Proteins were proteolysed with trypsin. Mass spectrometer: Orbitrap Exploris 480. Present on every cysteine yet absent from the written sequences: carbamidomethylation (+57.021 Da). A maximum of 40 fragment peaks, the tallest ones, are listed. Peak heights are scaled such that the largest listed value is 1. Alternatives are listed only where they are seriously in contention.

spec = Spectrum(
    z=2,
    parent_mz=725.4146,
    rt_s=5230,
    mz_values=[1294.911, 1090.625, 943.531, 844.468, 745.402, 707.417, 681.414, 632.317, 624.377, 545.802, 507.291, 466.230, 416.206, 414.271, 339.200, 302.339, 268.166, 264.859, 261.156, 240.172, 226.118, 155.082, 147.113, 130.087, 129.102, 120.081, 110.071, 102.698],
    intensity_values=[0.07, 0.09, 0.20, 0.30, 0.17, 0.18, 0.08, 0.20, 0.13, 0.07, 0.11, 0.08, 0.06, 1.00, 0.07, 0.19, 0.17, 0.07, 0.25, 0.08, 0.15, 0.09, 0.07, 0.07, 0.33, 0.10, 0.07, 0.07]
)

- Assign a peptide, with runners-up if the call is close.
  (pyro)-QVGVQHIVVFVNK, probability 99%

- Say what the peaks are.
  110.071 [Imm-H]; 120.081 [Imm-F]; 129.102 [y1-H2O+]; 130.087 [y1-NH3+]; 147.113 [y1+]; 261.156 [y2+]; 507.291 [y4+]; 545.802 [b10++]; 632.317 [b6+]; 745.402 [b7+]; 844.468 [b8+]; 943.531 [b9+]